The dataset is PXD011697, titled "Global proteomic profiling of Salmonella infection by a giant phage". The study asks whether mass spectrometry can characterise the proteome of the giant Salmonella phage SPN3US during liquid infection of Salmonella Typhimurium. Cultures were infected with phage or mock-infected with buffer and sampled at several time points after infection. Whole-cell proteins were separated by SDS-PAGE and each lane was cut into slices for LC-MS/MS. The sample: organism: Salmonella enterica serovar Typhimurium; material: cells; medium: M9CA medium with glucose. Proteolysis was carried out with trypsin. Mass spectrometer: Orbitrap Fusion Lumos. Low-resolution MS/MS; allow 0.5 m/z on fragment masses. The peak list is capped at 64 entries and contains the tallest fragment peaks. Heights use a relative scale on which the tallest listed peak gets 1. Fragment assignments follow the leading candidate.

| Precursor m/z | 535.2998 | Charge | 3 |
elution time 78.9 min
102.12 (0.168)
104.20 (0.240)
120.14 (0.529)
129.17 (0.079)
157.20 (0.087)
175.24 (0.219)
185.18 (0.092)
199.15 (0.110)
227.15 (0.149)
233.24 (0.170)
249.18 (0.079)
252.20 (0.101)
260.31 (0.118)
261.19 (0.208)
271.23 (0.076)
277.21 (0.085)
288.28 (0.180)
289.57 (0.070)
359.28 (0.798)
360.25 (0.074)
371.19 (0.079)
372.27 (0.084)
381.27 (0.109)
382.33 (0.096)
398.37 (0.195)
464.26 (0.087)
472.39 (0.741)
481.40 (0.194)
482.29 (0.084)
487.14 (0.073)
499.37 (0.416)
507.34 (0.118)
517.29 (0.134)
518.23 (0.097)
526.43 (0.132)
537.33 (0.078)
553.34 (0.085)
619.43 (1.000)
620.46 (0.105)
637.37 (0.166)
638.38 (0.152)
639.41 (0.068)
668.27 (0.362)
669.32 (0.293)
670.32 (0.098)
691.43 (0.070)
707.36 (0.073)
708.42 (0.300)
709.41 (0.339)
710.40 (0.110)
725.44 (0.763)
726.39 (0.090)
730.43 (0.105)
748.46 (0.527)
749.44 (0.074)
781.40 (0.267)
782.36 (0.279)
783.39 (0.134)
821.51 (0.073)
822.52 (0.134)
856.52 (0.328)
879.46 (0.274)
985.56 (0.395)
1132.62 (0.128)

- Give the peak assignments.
  y1 +R (175.24); y2 +I (288.28); y3 +A (359.28); y4 +I (472.39); y5 +F (619.43); y6 +E (748.46); y7 +M (879.46); y9(2+) +PE (553.34); b4 (398.37); b5 +T (499.37); b7 +PE (725.44); b8 +M (856.52); b9 +E (985.56); b10 +F (1132.62); y1-18 (157.20); y6-18 (730.43); b4-17 (381.27); b5-18 (481.40); b7-18 (707.36); b7-17 (708.42); imm M (104.20); imm F (120.14); y3+i (360.25); b5-18+i (482.29); y5+i (620.46); b7+i (726.39); y6+i (749.44)

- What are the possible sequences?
  KGIVTPEMEFIAIR
Confidence in the match: 99%

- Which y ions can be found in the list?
  y1, y2, y3, y4, y5, y6, y7 and y9.

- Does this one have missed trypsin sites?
  1 skipped, after K1.